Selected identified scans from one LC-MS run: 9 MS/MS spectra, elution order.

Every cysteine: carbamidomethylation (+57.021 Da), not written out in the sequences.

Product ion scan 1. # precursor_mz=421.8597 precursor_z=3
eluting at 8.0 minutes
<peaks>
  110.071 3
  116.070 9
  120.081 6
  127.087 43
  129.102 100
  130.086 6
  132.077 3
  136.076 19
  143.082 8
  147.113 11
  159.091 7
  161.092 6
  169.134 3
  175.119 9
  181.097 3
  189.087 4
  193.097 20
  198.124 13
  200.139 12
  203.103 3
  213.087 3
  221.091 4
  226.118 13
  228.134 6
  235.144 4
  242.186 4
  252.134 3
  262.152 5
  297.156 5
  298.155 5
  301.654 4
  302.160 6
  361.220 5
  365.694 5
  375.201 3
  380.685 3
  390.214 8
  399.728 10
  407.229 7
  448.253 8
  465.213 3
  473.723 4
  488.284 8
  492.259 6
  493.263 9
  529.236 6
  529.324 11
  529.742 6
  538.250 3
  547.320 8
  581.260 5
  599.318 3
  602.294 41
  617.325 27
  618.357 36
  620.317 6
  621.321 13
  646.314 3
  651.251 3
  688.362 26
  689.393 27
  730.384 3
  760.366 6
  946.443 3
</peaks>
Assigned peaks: 147.113: y1 +K, 407.229: y3 +PY, 760.366: y6 +SHE, 380.685: y6++, 946.443: y7 +W, 473.723: y7++, 538.250: y8++ +E, 189.087: b2 +ST, 129.102: y1-H2O, 130.086: y1-NH3, 465.213: y7-NH3++, 529.236: y8-H2O++, 161.092: a2, 110.071: H immonium, 136.076: Y immonium, 159.091: W immonium, 529.742: y8-H2O++ iso1
Proposed peptides:
  STEWSHEPYK: 0.90
Mass error: +0.4 ppm | Matched intensity: 30%

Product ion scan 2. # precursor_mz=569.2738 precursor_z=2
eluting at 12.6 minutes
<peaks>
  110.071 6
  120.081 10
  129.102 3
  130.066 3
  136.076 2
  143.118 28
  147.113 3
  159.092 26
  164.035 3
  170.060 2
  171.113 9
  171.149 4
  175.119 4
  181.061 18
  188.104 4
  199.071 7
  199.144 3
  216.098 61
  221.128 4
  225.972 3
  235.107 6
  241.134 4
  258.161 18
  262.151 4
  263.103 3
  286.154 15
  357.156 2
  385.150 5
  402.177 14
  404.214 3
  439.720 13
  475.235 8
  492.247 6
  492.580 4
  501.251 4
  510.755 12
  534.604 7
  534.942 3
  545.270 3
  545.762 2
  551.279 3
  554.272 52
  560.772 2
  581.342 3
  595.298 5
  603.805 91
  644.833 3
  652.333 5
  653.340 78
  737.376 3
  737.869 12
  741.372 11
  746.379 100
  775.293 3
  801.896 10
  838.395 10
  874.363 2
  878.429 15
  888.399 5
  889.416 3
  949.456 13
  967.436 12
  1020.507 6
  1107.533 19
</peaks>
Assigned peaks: 147.113: y1 +K, 404.214: y3 +QE, 551.279: y4 +F, 652.333: y5 +T, 838.395: y7 +GE, 967.436: y8 +E, 171.113: b2 +GI, 129.102: y1-H2O, 143.118: a2, 120.081: F immonium
Proposed peptides:
  GIEGETFQEK: 0.90
Mass error: -1.7 ppm | Matched intensity: 11%

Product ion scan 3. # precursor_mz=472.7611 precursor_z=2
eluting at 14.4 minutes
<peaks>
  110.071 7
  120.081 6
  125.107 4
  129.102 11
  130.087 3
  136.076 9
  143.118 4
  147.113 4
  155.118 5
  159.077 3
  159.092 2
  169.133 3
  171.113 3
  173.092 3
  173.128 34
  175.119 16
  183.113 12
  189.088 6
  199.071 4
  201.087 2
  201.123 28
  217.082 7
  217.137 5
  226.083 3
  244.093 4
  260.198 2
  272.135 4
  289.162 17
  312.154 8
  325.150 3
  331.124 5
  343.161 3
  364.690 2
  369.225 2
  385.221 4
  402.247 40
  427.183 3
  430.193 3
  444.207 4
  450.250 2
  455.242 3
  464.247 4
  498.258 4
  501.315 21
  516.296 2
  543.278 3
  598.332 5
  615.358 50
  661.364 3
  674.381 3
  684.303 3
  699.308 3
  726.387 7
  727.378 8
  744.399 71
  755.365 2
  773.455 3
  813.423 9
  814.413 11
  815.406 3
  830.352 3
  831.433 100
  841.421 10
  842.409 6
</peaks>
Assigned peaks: 175.119: y1 +R, 289.162: y2 +N, 402.247: y3 +L, 501.315: y4 +V, 615.358: y5 +N, 744.399: y6 +E, 831.433: y7 +S, 201.123: b2 +LS, 444.207: b4 +EN, 543.278: b5 +V, 272.135: y2-NH3, 385.221: y3-NH3, 598.332: y5-NH3, 726.387: y6-H2O, 727.378: y6-NH3, 813.423: y7-H2O, 814.413: y7-NH3, 183.113: b2-H2O, 312.154: b3-H2O, 427.183: b4-NH3, 173.128: a2, 464.247: precursor-NH3++, 189.088: SE-CO internal, 199.071: SE-H2O internal, 217.082: SE internal, 226.083: EN-H2O internal, 244.093: EN internal, 325.150: ENV-H2O internal, 331.124: SEN internal, 343.161: ENV internal, 430.193: SENV internal
Proposed peptides:
  LSENVLNR: 0.99
Mass error: -1.1 ppm | Matched intensity: 79%

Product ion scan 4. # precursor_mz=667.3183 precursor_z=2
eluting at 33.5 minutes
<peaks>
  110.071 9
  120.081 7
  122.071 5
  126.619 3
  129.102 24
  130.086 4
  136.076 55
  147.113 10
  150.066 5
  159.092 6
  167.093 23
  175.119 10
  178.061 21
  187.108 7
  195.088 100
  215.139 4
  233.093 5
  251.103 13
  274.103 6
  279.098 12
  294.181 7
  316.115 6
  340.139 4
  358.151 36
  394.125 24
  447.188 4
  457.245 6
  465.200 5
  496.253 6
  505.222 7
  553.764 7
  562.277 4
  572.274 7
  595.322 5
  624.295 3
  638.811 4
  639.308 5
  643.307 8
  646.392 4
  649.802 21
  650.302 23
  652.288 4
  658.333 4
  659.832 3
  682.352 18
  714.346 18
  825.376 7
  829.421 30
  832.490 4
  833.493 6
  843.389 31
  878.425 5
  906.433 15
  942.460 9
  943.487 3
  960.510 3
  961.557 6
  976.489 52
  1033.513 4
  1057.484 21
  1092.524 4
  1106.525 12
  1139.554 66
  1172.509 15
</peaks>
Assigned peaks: 175.119: y1 +R, 496.253: y4 +YAS, 595.322: y5 +V, 682.352: y6 +S, 829.421: y7 +F, 976.489: y8 +F, 1139.554: y9 +Y, 638.811: y10++ +H, 195.088: b2 +GH, 358.151: b3 +Y, 505.222: b4 +F, 652.288: b5 +F, 340.139: b3-H2O, 167.093: a2, 624.295: a5, 187.108: SV internal, 110.071: H immonium, 120.081: F immonium, 136.076: Y immonium, 639.308: y10++ iso1
Proposed peptides:
  GHYFFSVYASR: 0.99
Mass error: -2.3 ppm | Matched intensity: 52%

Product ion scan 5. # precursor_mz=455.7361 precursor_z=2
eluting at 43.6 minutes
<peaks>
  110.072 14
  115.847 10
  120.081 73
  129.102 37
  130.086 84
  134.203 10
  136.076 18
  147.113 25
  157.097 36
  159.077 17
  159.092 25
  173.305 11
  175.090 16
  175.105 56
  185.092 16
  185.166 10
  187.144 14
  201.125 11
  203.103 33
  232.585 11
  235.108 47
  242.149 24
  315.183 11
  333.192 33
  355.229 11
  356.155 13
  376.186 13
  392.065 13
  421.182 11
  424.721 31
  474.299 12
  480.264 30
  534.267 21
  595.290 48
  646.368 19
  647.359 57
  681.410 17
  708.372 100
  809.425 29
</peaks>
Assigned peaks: 147.113: y1 +K, 333.192: y2 +W, 480.264: y3 +F, 595.290: y4 +D, 708.372: y5 +L, 809.425: y6 +T, 203.103: b2 +TT, 129.102: y1-H2O, 130.086: y1-NH3, 315.183: y2-H2O, 185.092: b2-H2O, 175.105: a2, 376.186: LDF internal, 120.081: F immonium, 159.092: W immonium
Proposed peptides:
  TTLDFWK: 0.99
Mass error: -2.2 ppm | Matched intensity: 57%

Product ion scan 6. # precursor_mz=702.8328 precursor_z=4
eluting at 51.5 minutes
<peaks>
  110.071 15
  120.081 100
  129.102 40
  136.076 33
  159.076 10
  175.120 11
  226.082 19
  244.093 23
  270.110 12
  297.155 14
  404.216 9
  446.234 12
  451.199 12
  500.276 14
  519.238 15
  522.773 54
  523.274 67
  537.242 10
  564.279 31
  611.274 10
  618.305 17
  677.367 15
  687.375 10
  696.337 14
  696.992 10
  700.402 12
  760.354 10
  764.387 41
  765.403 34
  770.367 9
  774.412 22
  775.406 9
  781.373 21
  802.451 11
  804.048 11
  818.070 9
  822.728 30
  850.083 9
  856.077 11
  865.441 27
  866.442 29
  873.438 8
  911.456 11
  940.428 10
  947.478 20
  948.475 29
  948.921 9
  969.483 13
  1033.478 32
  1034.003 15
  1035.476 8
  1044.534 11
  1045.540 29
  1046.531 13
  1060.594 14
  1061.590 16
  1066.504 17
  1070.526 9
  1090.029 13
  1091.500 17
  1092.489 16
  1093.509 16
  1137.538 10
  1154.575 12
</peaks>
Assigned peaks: 404.216: y3 +EQK, 519.238: y4 +D, 618.305: y5 +V, 781.373: y6 +Y, 1066.504: y9 +GDI, 1137.538: y10 +A, 911.456: y15++, 1033.478: y17++ +ED, 1090.029: y18++ +I, 822.728: y21+++ +GTE, 244.093: b2 +EN, 129.102: y1-H2O, 226.082: b2-H2O, 948.921: b17-H2O++, 110.071: H immonium, 120.081: F immonium, 136.076: Y immonium
Proposed peptides:
  ENVGTEIEDFRPHFAGDIYVDEQK: 0.90
Mass error: -0.6 ppm | Matched intensity: 34%

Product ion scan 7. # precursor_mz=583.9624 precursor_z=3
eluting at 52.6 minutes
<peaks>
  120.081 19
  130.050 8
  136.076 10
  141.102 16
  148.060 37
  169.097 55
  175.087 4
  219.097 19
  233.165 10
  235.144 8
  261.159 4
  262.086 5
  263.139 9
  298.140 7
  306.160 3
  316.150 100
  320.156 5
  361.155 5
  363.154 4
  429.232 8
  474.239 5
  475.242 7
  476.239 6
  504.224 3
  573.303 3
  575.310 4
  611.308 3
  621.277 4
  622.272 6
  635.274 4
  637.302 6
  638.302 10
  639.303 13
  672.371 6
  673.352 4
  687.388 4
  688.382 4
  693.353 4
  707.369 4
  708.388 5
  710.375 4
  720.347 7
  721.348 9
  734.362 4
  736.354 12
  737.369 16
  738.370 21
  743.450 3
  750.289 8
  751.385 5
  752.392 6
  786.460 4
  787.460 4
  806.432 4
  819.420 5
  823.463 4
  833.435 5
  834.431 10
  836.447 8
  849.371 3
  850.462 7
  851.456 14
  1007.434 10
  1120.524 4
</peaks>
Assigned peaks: 635.274: y4, 750.289: y5 +D, 849.371: y6 +V, 1007.434: y8 +SA, 504.224: y8++, 1120.524: y9 +I, 261.159: b2 +LF, 743.450: b6, 736.354: y12-H2O++, 233.165: a2, 120.081: F immonium, 136.076: Y immonium
Proposed peptides:
  LFQQIISAVDYCHR: 0.90
Mass error: -0.8 ppm | Matched intensity: 15%

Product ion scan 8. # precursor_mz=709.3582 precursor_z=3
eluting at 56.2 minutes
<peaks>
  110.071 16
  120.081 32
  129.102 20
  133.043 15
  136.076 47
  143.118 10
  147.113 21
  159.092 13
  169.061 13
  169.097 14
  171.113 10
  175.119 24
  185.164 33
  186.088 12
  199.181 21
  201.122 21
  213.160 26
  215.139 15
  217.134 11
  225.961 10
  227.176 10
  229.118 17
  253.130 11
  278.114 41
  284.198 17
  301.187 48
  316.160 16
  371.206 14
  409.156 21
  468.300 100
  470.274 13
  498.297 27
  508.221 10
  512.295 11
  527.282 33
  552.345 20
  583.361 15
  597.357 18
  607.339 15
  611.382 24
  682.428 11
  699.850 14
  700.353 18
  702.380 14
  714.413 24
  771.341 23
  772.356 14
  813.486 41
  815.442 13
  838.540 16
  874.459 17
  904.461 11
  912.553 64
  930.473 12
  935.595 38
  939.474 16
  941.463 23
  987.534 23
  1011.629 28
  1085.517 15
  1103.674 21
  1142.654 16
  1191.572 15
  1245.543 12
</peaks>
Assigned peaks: 147.113: y1 +K, 301.187: y3 +PG, 527.282: y5 +PE, 941.463: y9, 1085.517: y11 +GS, 1245.543: y12 +C, 772.356: y15++ +VAQ, 213.160: b2 +LV, 284.198: b3 +A, 470.274: b4 +W, 583.361: b5 +I, 682.428: b6 +V, 129.102: y1-H2O, 185.164: a2, 371.206: AWI internal, 133.043: C(cam) immonium, 159.092: W immonium
Proposed peptides:
  LVAWIVAQCGSGIDEPEPGK: 0.99
Mass error: +0.6 ppm | Matched intensity: 25%

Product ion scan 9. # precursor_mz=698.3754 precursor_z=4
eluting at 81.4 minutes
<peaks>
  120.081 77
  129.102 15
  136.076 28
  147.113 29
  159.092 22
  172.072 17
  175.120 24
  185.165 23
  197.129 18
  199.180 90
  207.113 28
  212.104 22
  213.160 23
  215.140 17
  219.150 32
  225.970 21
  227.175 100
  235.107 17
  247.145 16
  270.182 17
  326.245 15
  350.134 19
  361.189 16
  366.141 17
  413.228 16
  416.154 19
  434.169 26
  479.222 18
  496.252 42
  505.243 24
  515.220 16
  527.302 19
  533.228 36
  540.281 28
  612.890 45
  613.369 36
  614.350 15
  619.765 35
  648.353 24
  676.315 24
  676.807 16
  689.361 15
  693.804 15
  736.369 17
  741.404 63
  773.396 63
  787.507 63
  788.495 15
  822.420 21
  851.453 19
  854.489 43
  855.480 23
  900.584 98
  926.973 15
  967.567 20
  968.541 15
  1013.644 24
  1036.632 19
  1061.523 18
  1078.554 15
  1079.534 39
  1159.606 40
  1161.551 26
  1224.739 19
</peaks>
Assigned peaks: 175.120: y1 +R, 413.228: y3 +HT, 207.113: y3++, 741.404: y6 +QSL, 854.489: y7 +I, 967.567: y8 +L, 1061.523: y18++, 1159.606: y20++ +PV, 773.396: y20+++, 822.420: y21+++ +F, 227.175: b2 +IL, 326.245: b3 +V, 199.180: a2, 120.081: F immonium, 159.092: W immonium
Proposed peptides:
  ILVFPVDGSHWVNMDLLIQSLHTR: 0.90
Mass error: +1.4 ppm | Matched intensity: 35%

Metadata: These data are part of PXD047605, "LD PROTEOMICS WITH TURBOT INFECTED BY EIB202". The sample was taken from Scophthalmus maximus. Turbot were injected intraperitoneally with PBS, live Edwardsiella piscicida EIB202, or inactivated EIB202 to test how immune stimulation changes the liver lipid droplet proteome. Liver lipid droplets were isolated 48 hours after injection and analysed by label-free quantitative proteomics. Recorded for this sample: material: liver lipid droplets; time: 48 hours post-injection; treatment: PBS injection (control). Proteolysis: trypsin. For these measurements the instrument was Q Exactive HF and fragmentation was done by HCD.